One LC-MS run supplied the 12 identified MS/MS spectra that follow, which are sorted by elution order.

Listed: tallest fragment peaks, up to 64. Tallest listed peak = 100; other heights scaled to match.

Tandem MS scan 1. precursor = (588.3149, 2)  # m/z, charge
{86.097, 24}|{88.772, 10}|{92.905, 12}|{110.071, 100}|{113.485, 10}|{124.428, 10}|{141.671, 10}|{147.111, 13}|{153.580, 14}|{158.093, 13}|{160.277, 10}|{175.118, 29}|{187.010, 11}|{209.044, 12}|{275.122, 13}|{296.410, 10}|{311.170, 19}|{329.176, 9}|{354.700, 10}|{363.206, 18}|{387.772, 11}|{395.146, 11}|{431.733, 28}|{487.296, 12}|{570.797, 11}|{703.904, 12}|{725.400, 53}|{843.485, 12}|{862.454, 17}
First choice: EAIHHTAQIR
Match confidence: highly likely, 90%
Calculated monoisotopic mass: 1174.6207 Da; Matched intensity: 58%; Order not shown by the fragments: E1-I3, H5-T6, A7-I9
Peak labels: imm(L/I) = 86.097, imm(H) = 110.071, y(1)-NH3+ = 158.093, y(1)+ = 175.118, HH internal = 275.122, y(6)++ = 363.206, y(7)++ = 431.733, y(4)+ = 487.296, y(6)+ = 725.400, y(7)+ = 862.454

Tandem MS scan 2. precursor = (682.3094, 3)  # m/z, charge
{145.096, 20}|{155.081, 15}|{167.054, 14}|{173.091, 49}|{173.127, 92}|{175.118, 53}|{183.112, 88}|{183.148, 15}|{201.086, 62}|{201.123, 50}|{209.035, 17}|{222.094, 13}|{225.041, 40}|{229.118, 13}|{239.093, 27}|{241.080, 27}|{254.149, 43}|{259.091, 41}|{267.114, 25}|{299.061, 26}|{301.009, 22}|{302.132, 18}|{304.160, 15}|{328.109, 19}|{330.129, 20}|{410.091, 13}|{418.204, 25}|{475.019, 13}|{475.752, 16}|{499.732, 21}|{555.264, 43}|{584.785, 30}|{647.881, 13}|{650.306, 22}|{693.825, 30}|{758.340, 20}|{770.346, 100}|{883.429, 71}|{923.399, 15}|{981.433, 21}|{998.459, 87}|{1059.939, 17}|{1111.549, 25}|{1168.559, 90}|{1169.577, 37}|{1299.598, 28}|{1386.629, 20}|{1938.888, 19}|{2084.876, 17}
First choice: VTAEEESMGLDLSQHNER
Match confidence: almost certain, 99%
Calculated monoisotopic mass: 2043.9167 Da; Matched intensity: 77%; Order not shown by the fragments: V1-T2, A3-E5, S13-Q14
Peak labels: TA-CO internal = 145.096, TA-H2O internal = 155.081, TA internal = 173.091, a(2)+ = 173.127, y(1)+ = 175.118, b(2)-H2O+ = 183.112, AE internal = 201.086, b(2)+ = 201.123, LD internal = 229.118, EE-H2O internal = 241.080, b(3)-H2O+ = 254.149, EE internal = 259.091, TAE internal = 302.132, y(2)+ = 304.160, AEE internal = 330.129, y(3)+ = 418.204, y(8)++ = 499.732, y(4)+ = 555.264, y(10)++ = 584.785, y(11)++ = 650.306, y(12)++ = 693.825, y(13)++ = 758.340, y(6)+ = 770.346, y(7)+ = 883.429, y(8)-NH3+ = 981.433, y(8)+ = 998.459, y(9)+ = 1111.549, y(10)+ = 1168.559, y(11)+ = 1299.598, y(12)+ = 1386.629

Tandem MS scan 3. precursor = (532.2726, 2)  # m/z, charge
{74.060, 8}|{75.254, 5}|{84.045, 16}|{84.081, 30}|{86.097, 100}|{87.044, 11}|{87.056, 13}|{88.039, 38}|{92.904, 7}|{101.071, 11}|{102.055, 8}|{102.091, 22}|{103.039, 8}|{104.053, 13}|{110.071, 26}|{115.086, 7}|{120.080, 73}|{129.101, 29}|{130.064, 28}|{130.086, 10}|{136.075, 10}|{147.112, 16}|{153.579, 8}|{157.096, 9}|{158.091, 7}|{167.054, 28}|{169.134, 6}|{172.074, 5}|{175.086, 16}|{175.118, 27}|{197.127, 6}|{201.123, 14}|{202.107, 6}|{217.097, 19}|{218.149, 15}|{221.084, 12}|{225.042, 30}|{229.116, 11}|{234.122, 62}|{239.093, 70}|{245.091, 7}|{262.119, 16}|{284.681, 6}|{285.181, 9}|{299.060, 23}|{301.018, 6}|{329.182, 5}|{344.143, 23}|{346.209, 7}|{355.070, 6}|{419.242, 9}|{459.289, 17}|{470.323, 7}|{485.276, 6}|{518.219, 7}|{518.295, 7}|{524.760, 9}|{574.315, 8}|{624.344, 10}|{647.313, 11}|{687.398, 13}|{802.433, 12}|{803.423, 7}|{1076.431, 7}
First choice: NFDLDLQAK
Match confidence: almost certain, 99%
Calculated monoisotopic mass: 1062.5346 Da; Matched intensity: 49%; Order not shown by the fragments: N1-F2
Peak labels: imm(Q-NH3) = 84.045, imm(K-NH3) = 84.081, imm(L/I) = 86.097, a(1)+ = 87.056, imm(D) = 88.039, imm(Q) = 101.071, imm(F) = 120.080, y(1)-H2O+ = 129.101, y(1)-NH3+ = 130.086, y(1)+ = 147.112, y(2)-NH3+ = 201.123, y(2)+ = 218.149, a(2)+ = 234.122, b(2)-NH3+ = 245.091, b(2)+ = 262.119, y(3)-NH3+ = 329.182, DLD internal = 344.143, y(3)+ = 346.209, y(4)+ = 459.289, y(5)+ = 574.315, y(6)+ = 687.398, y(7)+ = 802.433

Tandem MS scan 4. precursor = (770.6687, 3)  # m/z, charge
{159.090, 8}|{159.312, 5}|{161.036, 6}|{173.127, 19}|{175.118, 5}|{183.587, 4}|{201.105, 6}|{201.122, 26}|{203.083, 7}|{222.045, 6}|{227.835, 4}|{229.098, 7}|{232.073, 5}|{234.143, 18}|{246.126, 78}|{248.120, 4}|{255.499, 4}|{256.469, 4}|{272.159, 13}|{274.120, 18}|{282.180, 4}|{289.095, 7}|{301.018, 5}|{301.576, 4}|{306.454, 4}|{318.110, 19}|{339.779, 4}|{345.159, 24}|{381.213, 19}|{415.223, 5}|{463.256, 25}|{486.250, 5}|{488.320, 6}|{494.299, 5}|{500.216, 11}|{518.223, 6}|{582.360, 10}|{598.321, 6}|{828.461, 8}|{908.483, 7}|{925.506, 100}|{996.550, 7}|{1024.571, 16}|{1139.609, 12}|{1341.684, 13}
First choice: C(cam)LAC(cam)QTC(cam)SM(ox)ADKSTWLFSK
Match confidence: highly likely, 90%
Calculated monoisotopic mass: 2308.9949 Da; Matched intensity: 30%; Order not shown by the fragments: C1-L2, C4-D11, K12-W15, S18-K19
Peak labels: imm(W) = 159.090, y(2)+ = 234.143, a(2)+ = 246.126, b(2)+ = 274.120, b(3)+ = 345.159, y(3)+ = 381.213, y(4)+ = 494.299, y(8)+ = 996.550
Probable co-eluting peptide: TVAMDVPPQDVITR (2+, m/z 771.40): y(1)+ = 175.118, b(2)+ = 201.122, b(3)+ = 272.159, y(4)+ = 488.320, y(7)+ = 828.461, y(8)+ = 925.506, y(9)+ = 1024.571, y(10)+ = 1139.609, y(12)+ = 1341.684

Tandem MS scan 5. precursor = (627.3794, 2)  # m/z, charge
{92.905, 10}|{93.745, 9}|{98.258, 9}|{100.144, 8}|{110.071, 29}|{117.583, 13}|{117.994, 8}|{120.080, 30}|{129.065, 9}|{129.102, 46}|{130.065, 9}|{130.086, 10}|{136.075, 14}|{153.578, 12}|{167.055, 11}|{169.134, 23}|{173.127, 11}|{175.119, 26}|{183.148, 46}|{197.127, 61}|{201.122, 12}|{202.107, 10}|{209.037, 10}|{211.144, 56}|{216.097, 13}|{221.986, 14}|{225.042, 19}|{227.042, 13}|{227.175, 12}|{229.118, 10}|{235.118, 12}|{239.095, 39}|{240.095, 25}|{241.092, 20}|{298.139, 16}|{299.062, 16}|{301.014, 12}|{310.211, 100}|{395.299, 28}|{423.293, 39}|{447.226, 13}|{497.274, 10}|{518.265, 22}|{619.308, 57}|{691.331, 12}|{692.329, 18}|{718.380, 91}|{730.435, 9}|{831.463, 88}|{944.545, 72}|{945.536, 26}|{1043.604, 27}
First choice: LPVILVTASGGAR
Match confidence: almost certain, 99%
Calculated monoisotopic mass: 1252.7503 Da; Matched intensity: 59%; Order not shown by the fragments: L1-P2, S9-A12
Peak labels: GA internal = 129.065, PV-CO internal = 169.134, VT-CO internal = 173.127, y(1)+ = 175.119, a(2)+ = 183.148, PV internal = 197.127, VT internal = 201.122, b(2)+ = 211.144, ASG internal = 216.097, IL internal = 227.175, b(3)+ = 310.211, a(4)+ = 395.299, b(4)+ = 423.293, y(5)+ = 447.226, y(6)+ = 518.265, y(7)+ = 619.308, y(8)+ = 718.380, y(9)+ = 831.463, y(10)+ = 944.545

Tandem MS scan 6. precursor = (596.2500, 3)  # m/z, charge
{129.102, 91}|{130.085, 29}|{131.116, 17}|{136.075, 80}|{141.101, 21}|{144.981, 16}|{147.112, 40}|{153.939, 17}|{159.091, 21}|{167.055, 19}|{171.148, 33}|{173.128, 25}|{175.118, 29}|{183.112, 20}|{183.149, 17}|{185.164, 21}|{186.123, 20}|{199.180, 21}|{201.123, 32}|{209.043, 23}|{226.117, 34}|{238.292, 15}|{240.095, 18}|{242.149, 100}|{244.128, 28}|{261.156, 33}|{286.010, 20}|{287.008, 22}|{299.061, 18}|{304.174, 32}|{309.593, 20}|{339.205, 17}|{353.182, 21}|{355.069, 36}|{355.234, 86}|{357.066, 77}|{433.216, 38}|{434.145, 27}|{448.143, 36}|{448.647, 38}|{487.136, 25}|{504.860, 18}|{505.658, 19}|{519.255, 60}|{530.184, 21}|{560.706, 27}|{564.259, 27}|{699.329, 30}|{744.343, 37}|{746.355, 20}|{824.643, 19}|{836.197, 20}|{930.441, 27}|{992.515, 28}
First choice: LFDGMSPSEMQEMER
Match confidence: highly likely, 90%
Calculated monoisotopic mass: 1785.7372 Da; Matched intensity: 8%; Order not shown by the fragments: L1-F2, D3-G4, S6-E14
Peak labels: y(1)+ = 175.118, b(2)+ = 261.156, b(4)+ = 433.216, b(5)+ = 564.259

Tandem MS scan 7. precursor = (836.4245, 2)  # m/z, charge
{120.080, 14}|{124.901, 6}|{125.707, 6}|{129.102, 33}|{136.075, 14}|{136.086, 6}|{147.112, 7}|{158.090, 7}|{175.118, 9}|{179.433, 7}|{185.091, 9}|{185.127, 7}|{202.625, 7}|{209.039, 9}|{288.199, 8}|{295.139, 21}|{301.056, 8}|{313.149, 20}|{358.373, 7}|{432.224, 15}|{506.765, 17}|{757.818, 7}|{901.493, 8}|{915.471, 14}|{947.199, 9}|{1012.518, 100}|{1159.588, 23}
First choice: LSPSQFPPLC(cam)QEIR
Match confidence: highly likely, 90%
Calculated monoisotopic mass: 1670.8450 Da; Matched intensity: 61%; Order not shown by the fragments: L1-Q5, P8-E12
Peak labels: imm(F) = 120.080, y(1)-NH3+ = 158.090, y(1)+ = 175.118, SP internal = 185.091, y(2)+ = 288.199, PSQ-H2O internal = 295.139, PSQ internal = 313.149, y(8)++ = 506.765, y(7)+ = 915.471, y(8)+ = 1012.518, y(9)+ = 1159.588

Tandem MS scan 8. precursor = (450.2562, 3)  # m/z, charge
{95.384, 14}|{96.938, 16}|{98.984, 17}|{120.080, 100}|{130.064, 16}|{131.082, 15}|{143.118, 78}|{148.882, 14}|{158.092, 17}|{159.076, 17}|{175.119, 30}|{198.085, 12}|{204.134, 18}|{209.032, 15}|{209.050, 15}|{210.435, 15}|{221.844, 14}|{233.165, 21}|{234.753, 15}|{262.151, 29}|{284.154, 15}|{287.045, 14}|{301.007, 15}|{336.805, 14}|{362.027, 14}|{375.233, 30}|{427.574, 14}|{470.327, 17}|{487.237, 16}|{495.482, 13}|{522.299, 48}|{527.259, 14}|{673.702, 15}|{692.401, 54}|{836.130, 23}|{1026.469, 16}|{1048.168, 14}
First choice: AVGTGTGLGLFLSR
Match confidence: highly likely, 90%
Calculated monoisotopic mass: 1347.7510 Da; Matched intensity: 50%; Order not shown by the fragments: A1-L8, G9-L10
Peak labels: imm(F) = 120.080, GT-CO internal = 131.082, a(2)+ = 143.118, y(1)-NH3+ = 158.092, GT internal = 159.076, y(1)+ = 175.119, y(2)+ = 262.151, y(3)+ = 375.233, y(4)+ = 522.299, y(6)+ = 692.401

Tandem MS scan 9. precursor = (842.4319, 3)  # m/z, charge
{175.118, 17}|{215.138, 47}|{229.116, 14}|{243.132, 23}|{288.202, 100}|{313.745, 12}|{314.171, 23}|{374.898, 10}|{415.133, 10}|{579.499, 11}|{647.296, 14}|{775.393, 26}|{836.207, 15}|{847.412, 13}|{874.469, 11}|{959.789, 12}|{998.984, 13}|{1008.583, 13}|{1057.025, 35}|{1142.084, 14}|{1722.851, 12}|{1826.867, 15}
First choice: ELAVTYLDRYDLAQVKEDDLR
Match confidence: highly likely, 90%
Calculated monoisotopic mass: 2524.2809 Da; Matched intensity: 71%; Order not shown by the fragments: E1-L2, T5-Q14, E17-D19
Peak labels: y(1)+ = 175.118, a(2)+ = 215.138, LD internal = 229.116, b(2)+ = 243.132, y(2)+ = 288.202, b(3)+ = 314.171, y(5)+ = 647.296, y(6)+ = 775.393, y(7)+ = 874.469, y(17)++ = 1057.025, y(19)++ = 1142.084

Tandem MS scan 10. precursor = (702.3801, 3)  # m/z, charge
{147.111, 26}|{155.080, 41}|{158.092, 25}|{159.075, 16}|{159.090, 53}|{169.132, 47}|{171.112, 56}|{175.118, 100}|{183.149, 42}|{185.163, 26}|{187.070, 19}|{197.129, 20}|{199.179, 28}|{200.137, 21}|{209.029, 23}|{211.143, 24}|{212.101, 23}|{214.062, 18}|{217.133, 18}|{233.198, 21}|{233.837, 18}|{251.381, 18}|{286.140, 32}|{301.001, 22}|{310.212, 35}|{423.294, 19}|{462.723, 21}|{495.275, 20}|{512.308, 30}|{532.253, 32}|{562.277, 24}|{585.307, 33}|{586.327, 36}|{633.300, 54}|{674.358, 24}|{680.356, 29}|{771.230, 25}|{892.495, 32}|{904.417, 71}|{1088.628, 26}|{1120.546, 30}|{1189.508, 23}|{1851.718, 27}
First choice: AAFPHVGVLPVIGDVTMPER
Match confidence: highly likely, 90%
Calculated monoisotopic mass: 2104.1139 Da; Matched intensity: 36%; Order not shown by the fragments: A1-G7, V8-L9, G13-V15, M17-E19
Peak labels: y(1)-NH3+ = 158.092, y(1)+ = 175.118, IGD internal = 286.140, VLP internal = 310.212, LPVI internal = 423.294, b(10)++ = 495.275, y(4)+ = 532.253, y(5)+ = 633.300, b(7)+ = 680.356, b(9)+ = 892.495, y(8)+ = 904.417, b(11)+ = 1088.628

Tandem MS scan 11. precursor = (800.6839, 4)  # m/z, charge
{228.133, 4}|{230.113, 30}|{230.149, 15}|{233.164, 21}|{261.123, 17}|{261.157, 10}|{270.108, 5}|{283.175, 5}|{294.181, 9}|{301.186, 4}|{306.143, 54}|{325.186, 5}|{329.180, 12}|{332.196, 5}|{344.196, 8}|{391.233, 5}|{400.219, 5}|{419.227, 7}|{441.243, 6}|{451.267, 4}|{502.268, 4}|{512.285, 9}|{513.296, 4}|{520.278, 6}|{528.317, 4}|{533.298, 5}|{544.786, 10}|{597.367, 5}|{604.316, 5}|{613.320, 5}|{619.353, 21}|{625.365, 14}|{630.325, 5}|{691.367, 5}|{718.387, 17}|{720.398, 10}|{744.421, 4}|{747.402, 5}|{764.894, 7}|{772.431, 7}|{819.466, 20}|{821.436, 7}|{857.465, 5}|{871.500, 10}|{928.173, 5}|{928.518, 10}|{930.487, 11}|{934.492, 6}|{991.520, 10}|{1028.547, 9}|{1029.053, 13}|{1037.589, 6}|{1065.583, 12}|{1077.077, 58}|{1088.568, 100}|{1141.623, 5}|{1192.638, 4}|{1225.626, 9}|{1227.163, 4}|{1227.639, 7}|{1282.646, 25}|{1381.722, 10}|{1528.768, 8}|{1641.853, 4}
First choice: SAFITQVATKPPVFALFVGHPGDVTPAYLR
Match confidence: almost certain, 99%
Calculated monoisotopic mass: 3198.7230 Da; Matched intensity: 85%; Order not shown by the fragments: S1-F3, Q6-V7, A8-K10, P12-V13, P26-A27, Y28-R30
Peak labels: QV internal = 228.133, TQ internal = 230.113, TK internal = 230.149, FI-CO internal = 233.164, FI internal = 261.157, PGD internal = 270.108, ATK-H2O internal = 283.175, PPV internal = 294.181, ATK internal = 301.186, b(3)+ = 306.143, TQV internal = 329.180, AFI internal = 332.196, PVF internal = 344.196, a(4)+ = 391.233, TQVA internal = 400.219, b(4)+ = 419.227, y(3)+ = 451.267, b(5)-H2O+ = 502.268, PPVFA internal = 512.285, b(5)+ = 520.278, PVFAL internal = 528.317, y(10)++ = 544.786, y(11)-H2O++ = 604.316, y(11)++ = 613.320, y(5)+ = 619.353, PPVFAL internal = 625.365, b(6)-H2O+ = 630.325, y(13)++ = 691.367, y(20)+++ = 718.387, y(6)+ = 720.398, b(14)++ = 744.421, b(7)+ = 747.402, y(14)++ = 764.894, y(7)+ = 819.466, y(15)++ = 821.436, y(17)++ = 930.487, y(8)+ = 934.492, y(9)+ = 991.520, y(19)++ = 1028.547, y(19)++ isotope = 1029.053, y(20)++ = 1077.077, y(10)+ = 1088.568, y(11)+ = 1225.626, y(23)++ = 1227.163, y(12)+ = 1282.646, y(13)+ = 1381.722, y(14)+ = 1528.768, y(15)+ = 1641.853

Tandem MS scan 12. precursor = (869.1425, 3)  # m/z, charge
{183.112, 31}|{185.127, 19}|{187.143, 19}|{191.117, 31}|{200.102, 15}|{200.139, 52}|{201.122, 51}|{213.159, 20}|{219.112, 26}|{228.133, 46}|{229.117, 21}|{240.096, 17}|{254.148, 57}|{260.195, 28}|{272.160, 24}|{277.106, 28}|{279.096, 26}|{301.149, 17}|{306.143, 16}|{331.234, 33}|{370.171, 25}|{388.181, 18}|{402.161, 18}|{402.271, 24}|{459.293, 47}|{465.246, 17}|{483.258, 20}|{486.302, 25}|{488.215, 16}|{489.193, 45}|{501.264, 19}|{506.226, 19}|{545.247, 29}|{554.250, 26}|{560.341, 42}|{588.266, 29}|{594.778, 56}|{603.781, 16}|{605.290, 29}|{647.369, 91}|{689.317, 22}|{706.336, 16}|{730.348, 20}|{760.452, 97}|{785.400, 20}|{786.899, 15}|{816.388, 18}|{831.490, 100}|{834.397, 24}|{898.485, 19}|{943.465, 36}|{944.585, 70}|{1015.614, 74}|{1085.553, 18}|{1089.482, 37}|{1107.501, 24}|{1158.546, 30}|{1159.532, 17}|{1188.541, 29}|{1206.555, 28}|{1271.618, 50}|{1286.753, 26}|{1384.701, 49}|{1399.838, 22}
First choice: QVYDVTGAGDTVIGTLALALSTGAAIK
Match confidence: highly likely, 90%
Calculated monoisotopic mass: 2604.4010 Da; Matched intensity: 63%; Order not shown by the fragments: Q1-V2, Y3-D4, G7-A8, G9-T11, G14-L16, I26-K27
Peak labels: VT-H2O internal = 183.112, LA internal = 185.127, GAA internal = 200.102, a(2)+ = 200.139, VT internal = 201.122, VI internal = 213.159, b(2)+ = 228.133, y(2)+ = 260.195, y(6)-NH3++ = 272.160, YD internal = 279.096, TGAA internal = 301.149, y(3)+ = 331.234, y(4)+ = 402.271, y(5)+ = 459.293, b(4)-H2O+ = 488.215, b(4)-NH3+ = 489.193, b(4)+ = 506.226, y(6)+ = 560.341, b(5)-NH3+ = 588.266, b(5)+ = 605.290, y(7)+ = 647.369, b(6)-NH3+ = 689.317, b(6)+ = 706.336, y(8)+ = 760.452, b(8)-H2O+ = 816.388, y(9)+ = 831.490, b(8)+ = 834.397, y(10)+ = 944.585, y(11)+ = 1015.614, b(11)-H2O+ = 1089.482, b(11)+ = 1107.501, b(12)-H2O+ = 1188.541, b(12)+ = 1206.555, y(14)+ = 1286.753, y(15)+ = 1399.838

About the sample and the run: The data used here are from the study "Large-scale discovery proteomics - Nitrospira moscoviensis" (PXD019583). Species: Nitrospira moscoviensis. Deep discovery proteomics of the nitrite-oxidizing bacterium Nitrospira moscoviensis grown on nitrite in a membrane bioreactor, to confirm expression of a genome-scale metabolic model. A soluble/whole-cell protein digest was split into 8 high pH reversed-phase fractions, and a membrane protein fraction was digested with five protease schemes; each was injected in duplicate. For digestion, trypsin was used. Recorded on Q Exactive.